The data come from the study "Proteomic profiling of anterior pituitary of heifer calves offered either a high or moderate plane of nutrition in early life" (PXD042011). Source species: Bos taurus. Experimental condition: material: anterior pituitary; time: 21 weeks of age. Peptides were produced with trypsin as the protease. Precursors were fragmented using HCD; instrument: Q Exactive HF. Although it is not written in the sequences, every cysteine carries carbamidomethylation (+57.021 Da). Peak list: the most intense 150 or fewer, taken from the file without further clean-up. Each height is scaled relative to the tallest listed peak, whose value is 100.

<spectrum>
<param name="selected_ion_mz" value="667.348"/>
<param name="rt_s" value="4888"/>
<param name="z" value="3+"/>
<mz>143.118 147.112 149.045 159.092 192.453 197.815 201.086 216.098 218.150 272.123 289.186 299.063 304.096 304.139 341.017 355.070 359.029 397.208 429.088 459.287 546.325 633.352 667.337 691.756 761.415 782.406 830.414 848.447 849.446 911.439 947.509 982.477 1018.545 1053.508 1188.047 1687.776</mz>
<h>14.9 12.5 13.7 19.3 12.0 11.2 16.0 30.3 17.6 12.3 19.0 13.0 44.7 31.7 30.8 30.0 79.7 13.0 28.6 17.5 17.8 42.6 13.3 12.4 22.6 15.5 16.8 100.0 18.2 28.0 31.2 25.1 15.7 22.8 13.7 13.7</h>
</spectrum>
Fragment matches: 147.112 is y1; 218.150 is y2; 289.186 is y3; 459.287 is y5; 546.325 is y6; 633.352 is y7; 761.415 is y8; 848.447 is y9; 947.509 is y10; 1018.545 is y11; 216.098 is b2; 782.406 is b8; 911.439 is b9; 982.477 is b10; 1053.508 is b11; 201.086 is internal-AE; 272.123 is internal-AEA; 397.208 is internal-GPLE; 849.446 is y9 isotope
Proposed peptides: {"SQGPLEVAEAAVSQSSGLAAK": "99%"}
Modified residues: none
Elemental formula: C84H142N24O32
Calculated monoisotopic mass: 1999.0222 Da
Source protein: Core histone macro-H2A (MACROH2A2, Q1LZ92)
Protein's organism: Bos taurus
Residues whose order the peaks leave open: S1-Q2, G3-A8, G17-L18